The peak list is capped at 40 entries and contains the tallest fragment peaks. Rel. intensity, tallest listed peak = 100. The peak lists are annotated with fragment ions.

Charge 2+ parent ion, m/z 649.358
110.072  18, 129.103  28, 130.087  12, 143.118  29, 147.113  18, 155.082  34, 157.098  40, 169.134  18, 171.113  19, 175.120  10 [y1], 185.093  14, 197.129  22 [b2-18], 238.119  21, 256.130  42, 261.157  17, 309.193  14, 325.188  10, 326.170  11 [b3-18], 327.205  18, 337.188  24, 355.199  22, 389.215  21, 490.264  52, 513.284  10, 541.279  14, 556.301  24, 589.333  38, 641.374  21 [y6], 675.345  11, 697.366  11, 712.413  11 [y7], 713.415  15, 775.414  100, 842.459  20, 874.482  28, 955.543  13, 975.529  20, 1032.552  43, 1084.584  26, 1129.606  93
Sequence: LTELEAGQIAPR
Assignment confidence: 90%
Modified residues: none | Molecular formula: C56H96N16O19 | Monoisotopic mass: 1296.7038 Da | Share of listed intensity explained: 7% | Protein's organism: Streptomyces rimosus | Order not fixed by the main ion series: L1-E5, G7-P11

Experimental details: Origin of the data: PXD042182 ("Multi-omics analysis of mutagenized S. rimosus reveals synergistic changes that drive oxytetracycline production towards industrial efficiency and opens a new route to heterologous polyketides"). The sample material stems from Streptomyces rimosus subsp. rimosus. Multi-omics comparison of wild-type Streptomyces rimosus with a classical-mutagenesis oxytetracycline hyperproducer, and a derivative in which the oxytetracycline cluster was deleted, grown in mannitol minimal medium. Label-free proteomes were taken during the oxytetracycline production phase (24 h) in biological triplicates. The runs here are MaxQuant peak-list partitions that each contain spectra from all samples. The sample: material: cells. Proteolytic enzyme: trypsin. The data come from Q Exactive HF. These are deconvoluted peaks, so an ion of higher charge, the precursor included, can appear at its 1+ m/z.